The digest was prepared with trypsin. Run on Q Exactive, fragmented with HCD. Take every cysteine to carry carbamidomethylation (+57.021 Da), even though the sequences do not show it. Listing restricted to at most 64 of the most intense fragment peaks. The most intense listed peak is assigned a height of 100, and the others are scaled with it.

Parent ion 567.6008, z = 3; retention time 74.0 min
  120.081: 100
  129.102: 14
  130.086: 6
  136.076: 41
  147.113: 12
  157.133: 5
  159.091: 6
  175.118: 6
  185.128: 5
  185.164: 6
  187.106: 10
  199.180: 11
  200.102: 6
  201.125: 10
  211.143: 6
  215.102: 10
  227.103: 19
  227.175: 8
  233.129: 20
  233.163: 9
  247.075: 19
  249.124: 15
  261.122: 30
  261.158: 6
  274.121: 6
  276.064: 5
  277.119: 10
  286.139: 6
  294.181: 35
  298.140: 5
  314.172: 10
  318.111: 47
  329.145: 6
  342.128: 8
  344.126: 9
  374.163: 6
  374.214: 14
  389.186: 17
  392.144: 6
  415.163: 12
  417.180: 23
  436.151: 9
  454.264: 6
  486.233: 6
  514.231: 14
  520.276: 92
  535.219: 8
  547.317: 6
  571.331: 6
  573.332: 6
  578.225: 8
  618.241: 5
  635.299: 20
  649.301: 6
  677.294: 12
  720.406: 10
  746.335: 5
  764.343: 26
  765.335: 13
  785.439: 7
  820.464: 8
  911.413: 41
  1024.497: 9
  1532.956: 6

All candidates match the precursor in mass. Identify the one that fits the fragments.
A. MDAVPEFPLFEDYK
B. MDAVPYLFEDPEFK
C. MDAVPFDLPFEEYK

Select B (MDAVPYLFEDPEFK). Matches (b and y ions) = 5 for A, 12 for B and 5 for C.

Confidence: 99%
Assignments: 147.11 -> y1 | 294.18 -> y2 | 520.28 -> y4 | 635.30 -> y5 | 764.34 -> y6 | 911.41 -> y7 | 1024.50 -> y8 | 247.08 -> b2 | 318.11 -> b3 | 417.18 -> b4 | 514.23 -> b5 | 677.29 -> b6 | 129.10 -> y1-H2O | 130.09 -> y1-NH3 | 746.34 -> y6-H2O | 374.16 -> y6-NH3 2+ | 389.19 -> a4 | 649.30 -> a6 | 227.10 -> int(PE) | 233.13 -> int(PY-CO) | 233.16 -> int(LF-CO) | 249.12 -> int(FE-CO) | 261.12 -> int(PY) | 261.16 -> int(LF) | 277.12 -> int(FE) | 286.14 -> int(DAV) | 342.13 -> int(EDP) | 392.14 -> int(FED) | 120.08 -> imm F | 136.08 -> imm Y